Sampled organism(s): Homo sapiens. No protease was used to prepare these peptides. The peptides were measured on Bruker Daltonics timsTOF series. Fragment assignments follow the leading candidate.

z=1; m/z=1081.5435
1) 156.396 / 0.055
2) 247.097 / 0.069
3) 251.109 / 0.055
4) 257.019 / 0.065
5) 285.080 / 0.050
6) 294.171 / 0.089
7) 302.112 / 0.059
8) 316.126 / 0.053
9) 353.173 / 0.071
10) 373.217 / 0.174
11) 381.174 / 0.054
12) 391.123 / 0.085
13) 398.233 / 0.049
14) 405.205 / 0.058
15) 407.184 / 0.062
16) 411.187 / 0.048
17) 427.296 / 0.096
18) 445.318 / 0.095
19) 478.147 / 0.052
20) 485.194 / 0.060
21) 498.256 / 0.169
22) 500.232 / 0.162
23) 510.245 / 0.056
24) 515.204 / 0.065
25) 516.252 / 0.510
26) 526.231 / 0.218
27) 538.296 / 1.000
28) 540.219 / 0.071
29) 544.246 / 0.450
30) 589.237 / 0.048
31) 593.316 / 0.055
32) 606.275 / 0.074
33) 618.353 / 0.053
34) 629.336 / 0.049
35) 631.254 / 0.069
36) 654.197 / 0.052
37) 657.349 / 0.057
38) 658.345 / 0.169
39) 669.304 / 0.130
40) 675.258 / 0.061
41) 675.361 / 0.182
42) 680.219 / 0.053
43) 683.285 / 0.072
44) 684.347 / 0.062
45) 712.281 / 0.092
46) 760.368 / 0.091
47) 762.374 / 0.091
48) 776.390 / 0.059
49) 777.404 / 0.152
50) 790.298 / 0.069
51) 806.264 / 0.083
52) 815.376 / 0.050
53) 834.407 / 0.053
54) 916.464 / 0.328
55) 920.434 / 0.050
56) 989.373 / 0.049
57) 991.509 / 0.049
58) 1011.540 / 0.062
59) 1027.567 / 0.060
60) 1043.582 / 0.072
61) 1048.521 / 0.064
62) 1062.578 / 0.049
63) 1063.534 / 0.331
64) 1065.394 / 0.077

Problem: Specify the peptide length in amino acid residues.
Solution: 9 amino acid residues.

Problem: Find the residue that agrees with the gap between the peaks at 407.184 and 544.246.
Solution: A difference of 137.062 is observed; it matches histidine (H), residue mass 137.059.

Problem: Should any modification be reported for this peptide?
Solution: No, there is none to report.

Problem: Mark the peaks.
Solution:
y2	294.17
y4	538.30
y5	675.36
y6	776.39
b4	407.18
b5	544.25
b8	916.46
y5-NH3	658.35
b5-H2O	526.23
a5	516.25
prec-H2O	1063.53
internal PFK	373.22

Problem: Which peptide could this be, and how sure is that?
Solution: {"AYATHPFKF": "high, 99%"}